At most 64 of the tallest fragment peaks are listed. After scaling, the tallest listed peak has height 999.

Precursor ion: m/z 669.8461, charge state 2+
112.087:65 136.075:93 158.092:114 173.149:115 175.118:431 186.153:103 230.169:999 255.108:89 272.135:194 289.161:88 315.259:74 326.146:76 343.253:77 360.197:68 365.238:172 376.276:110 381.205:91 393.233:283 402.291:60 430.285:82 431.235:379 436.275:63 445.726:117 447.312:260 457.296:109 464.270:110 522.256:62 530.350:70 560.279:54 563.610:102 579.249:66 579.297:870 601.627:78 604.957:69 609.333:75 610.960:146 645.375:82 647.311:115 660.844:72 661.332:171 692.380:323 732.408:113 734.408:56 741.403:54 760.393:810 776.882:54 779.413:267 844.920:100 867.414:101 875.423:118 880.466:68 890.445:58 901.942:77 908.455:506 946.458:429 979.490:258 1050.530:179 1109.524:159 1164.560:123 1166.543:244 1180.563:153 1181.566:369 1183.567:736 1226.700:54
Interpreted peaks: nothing assigned
Candidate peptides: no peptide assigned

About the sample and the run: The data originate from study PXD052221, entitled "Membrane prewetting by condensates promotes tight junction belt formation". Sample origin: Canis lupus familiaris. Sample conditions: strain: MDCK-II. Protease: trypsin. The instrument was Orbitrap Fusion Lumos.